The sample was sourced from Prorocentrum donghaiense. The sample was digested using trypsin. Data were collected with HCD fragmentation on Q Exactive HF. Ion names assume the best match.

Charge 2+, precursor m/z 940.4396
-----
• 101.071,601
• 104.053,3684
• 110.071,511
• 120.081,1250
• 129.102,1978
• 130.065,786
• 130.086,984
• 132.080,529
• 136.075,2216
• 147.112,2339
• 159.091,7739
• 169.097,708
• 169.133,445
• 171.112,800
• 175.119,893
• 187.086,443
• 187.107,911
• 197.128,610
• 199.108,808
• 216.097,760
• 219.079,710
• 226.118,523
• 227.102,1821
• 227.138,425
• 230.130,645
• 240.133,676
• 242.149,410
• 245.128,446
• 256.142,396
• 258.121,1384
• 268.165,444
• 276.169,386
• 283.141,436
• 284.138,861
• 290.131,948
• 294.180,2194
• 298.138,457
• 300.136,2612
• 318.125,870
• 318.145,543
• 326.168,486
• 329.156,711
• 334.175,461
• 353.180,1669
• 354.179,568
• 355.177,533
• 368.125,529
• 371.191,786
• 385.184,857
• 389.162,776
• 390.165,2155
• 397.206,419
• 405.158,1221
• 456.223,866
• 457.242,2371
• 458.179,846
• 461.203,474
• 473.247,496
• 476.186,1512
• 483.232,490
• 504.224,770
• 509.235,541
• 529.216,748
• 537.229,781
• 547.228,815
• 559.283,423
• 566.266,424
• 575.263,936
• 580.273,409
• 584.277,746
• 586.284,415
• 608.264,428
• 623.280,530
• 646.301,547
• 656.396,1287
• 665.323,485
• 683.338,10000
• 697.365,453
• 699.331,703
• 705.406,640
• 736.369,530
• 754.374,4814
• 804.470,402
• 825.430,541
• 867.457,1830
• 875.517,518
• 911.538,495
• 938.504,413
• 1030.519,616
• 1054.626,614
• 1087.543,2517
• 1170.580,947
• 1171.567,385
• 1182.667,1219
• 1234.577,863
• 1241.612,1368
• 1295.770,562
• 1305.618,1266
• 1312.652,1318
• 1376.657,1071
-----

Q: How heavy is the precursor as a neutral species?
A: Applying (m/z − 1.00728) × 2 yields 1878.865 Da.

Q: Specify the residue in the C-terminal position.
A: K = lysine.

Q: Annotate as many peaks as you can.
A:
mz,ion
147.112,y_1 +K
294.180,y_2 +F
457.242,y_3 +Y
586.284,y_4 +E
683.338,y_5 +P
754.374,y_6 +A
867.457,y_7 +I
1030.519,y_8 +Y
1087.543,y_9 +G
1234.577,y_10 +M(ox)
1305.618,y_11 +A
1376.657,y_12 +A
187.107,b_2 +VS
318.145,b_3 +M
504.224,b_4 +W
575.263,b_5 +A
646.301,b_6 +A
129.102,y_1-H2O
130.086,y_1-NH3
276.169,y_2-H2O
665.323,y_5-H2O
736.369,y_6-H2O
1170.580,y_10-CH4SO
1241.612,y_11-CH4SO
1312.652,y_12-CH4SO
169.097,b_2-H2O
300.136,b_3-H2O
199.108,internal-PE-CO
219.079,internal-SM
227.102,internal-PE
230.130,internal-WA-CO
258.121,internal-WA
290.131,internal-MW-CO
298.138,internal-APE
318.125,internal-MW
334.175,internal-GYI
368.125,internal-M(ox)GY
389.162,internal-MWA
390.165,internal-PEY
405.158,internal-SMW
461.203,internal-APEY
537.229,internal-PEYF
104.053,immonium M
120.081,immonium F
136.075,immonium Y
159.091,immonium W

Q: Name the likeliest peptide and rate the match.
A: {"VSMWAAM(ox)GYIAPEYFK": 0.99}